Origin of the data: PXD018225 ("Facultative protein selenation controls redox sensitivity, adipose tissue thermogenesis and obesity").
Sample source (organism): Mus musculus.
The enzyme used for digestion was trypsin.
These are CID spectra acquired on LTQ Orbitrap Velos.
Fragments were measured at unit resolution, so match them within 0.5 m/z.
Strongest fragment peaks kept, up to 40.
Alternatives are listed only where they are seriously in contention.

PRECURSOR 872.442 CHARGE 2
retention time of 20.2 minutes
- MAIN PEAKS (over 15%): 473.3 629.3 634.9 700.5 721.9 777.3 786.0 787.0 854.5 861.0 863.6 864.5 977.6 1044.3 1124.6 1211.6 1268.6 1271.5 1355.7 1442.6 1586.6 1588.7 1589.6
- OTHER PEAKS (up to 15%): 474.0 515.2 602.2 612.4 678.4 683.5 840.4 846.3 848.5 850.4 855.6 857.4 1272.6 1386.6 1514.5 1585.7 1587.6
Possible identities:
- [+42.0106]-MQSSGSFNYARPK[+229.1629], 99%
Mods: acetylation on the N-terminus and a TMT 6/10/11-plex tag on K13
Chemical formula: C73[13C]4H119N20[15N]O23S
Cleavages seen: 10 of 12
Measured neutral mass: 1742.869 Da
Peaks accounted for:
- 473.3: y2
- 515.2: b5-H2O
- 602.2: b6-H2O
- 612.4: y3-NH3
- 629.3: y3
- 634.9: y9^2
- 678.4: y10^2
- 700.5: y4
- 721.9: y11^2
- 786.0: y12^2
- 846.3: y5-NH3
- 863.6: prec-H2O^2
- 977.6: y6
- 1044.3: b9
- 1124.6: y7
- 1211.6: y8
- 1268.6: y9
- 1271.5: b11
- 1272.6: b11+i
- 1355.7: y10
- 1442.6: y11